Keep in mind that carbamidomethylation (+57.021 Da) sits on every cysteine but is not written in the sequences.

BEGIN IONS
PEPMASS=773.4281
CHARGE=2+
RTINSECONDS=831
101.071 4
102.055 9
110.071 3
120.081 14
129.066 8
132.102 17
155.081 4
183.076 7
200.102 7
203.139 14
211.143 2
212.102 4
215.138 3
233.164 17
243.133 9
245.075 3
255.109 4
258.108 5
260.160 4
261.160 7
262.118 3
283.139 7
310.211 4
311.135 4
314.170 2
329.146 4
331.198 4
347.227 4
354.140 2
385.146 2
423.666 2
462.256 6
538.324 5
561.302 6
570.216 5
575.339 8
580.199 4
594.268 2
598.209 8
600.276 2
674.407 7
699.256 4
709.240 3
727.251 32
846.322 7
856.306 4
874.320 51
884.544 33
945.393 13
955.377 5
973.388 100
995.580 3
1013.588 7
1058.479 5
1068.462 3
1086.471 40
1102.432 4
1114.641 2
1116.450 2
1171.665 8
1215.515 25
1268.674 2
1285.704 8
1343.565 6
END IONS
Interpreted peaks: y(3)+ at 347.227, y(4)+ at 462.256, y(5)+ at 575.339, y(6)+ at 674.407, y(8)+ at 884.544, y(9)+ at 1013.588, y(10)+ at 1114.641, y(11)+ at 1171.665, y(12)+ at 1285.704, b(2)+ at 261.160, y(9)-H2O+ at 995.580, a(2)+ at 233.164, internal-PIV at 310.211, internal-PIVLD at 538.324, E immonium at 102.055, F immonium at 120.081
Call: LFNGTEPIVLDSLK
How sure: very strong, 99%
Precursor mass error: -2.2 ppm

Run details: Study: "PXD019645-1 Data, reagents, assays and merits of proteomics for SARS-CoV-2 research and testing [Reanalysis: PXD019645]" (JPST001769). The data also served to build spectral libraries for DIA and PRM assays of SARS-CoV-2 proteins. Enzyme used for proteolysis: trypsin. Measurements were performed with Orbitrap Fusion Lumos as the instrument.